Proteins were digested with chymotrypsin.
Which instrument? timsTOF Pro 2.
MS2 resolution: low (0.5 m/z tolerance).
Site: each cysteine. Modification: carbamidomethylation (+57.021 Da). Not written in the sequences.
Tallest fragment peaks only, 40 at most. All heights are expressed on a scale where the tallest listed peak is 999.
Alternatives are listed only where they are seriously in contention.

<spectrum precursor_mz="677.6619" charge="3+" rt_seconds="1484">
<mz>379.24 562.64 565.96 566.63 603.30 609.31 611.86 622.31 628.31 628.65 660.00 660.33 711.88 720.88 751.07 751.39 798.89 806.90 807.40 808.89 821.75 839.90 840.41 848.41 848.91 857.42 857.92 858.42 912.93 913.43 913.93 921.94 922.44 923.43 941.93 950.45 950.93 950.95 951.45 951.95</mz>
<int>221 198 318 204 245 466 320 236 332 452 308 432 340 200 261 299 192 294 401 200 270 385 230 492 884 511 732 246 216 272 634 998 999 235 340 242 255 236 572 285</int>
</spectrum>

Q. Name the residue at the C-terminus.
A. L/I = leucine or isoleucine.

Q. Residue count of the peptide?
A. Length: 19 residues.

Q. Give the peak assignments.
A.
y9 922.44
y18++ 951.95
b3 379.24
b11++ 611.86
b13++ 720.88
b15++ 806.90
b16++ 857.42
b17++ 921.94
b18++ 950.93
b17-H2O++ 912.93
y9 isotope 923.43

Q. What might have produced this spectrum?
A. QHLGESTVRTIAM(+15.99)DGTEGL
Conf.: secure, 99%

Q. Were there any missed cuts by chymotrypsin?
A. 1 altogether: after L3.

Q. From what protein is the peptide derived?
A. ATP synthase F(1) complex subunit beta, mitochondrial (ATP5F1B, P06576), residues 101 to 119.